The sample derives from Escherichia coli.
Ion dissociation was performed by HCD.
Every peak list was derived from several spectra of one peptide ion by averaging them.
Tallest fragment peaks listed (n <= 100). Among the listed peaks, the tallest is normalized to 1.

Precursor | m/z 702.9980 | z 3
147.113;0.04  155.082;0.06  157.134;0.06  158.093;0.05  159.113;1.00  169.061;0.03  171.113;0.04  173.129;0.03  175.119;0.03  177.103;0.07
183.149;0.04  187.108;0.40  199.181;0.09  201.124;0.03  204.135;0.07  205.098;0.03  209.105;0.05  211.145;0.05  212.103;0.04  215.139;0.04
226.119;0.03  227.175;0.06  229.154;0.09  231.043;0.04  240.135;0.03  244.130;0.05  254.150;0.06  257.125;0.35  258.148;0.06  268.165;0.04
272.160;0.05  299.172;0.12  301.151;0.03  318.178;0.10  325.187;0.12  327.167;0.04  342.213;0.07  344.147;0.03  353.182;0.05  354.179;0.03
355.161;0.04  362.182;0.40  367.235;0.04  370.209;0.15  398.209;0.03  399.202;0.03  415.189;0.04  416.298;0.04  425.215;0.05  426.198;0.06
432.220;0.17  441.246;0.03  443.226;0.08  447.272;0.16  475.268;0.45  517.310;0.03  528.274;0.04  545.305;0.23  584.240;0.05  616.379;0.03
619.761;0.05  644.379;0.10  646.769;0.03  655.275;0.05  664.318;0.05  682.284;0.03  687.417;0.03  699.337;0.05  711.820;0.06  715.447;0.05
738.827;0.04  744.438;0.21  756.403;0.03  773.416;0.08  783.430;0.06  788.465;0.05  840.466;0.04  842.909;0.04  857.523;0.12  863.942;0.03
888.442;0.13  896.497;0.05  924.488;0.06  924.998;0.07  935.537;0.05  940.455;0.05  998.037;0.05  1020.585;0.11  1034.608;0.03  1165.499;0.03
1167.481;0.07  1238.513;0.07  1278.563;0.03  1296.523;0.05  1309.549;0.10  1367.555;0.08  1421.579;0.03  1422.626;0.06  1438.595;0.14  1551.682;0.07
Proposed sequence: SVANAIIAAC[+305.0682]DEVLNNGK, 0.99
Formula: C85H143N25O33S2
Calculated mass: 2105.9722 Da
Share of listed intensity explained: 46%
From protein: Aspartate ammonia-lyase (aspA, P0AC38)
Location: 71-88
Taxon: Escherichia coli
Peak annotations:
159.113 a2
187.108 b2
257.125 int. ANA
545.305 y5
432.220 y4
370.209 int. ANAI
1438.595 y11
888.442 y8
299.172 int. NAI
644.379 y6
318.178 y3
1367.555 y10
773.416 y7
443.226 b5
1551.682 y12
204.135 y2
426.198 b5-NH3
258.148 b3
1296.523 y9
425.215 b5-H2O
147.113 y1
528.274 y5-NH3
355.161 b4-NH3
399.202 int. LNNG
344.147 int. DEV
1421.579 y11-NH3
441.246 int. VLNN
301.151 y3-NH3
240.135 b3-H2O
354.179 b4-H2O